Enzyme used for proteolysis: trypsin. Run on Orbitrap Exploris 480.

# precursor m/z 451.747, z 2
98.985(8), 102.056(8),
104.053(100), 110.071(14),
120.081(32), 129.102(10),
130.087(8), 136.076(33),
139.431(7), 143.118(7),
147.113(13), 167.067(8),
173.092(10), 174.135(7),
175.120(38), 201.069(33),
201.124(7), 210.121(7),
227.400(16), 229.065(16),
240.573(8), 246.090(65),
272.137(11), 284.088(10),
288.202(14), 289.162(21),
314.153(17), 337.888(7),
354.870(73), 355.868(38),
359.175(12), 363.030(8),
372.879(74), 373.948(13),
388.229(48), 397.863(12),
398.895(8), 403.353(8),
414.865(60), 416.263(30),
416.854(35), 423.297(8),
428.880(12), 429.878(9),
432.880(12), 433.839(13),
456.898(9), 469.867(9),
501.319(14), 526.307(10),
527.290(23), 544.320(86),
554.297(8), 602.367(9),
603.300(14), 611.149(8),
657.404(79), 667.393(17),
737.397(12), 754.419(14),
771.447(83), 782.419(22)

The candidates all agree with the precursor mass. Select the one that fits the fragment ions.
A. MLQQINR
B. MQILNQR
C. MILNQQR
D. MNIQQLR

Best fit: D

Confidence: very high
Annotated peaks: 104.053: Imm-M, 175.120: y1, 229.065: b2-NH3, 246.090: b2, 288.202: y2, 359.175: b3, 416.263: y3, 526.307: y4-H2O, 527.290: y4-NH3, 544.320: y4, 657.404: y5, 754.419: y6-NH3, 771.447: y6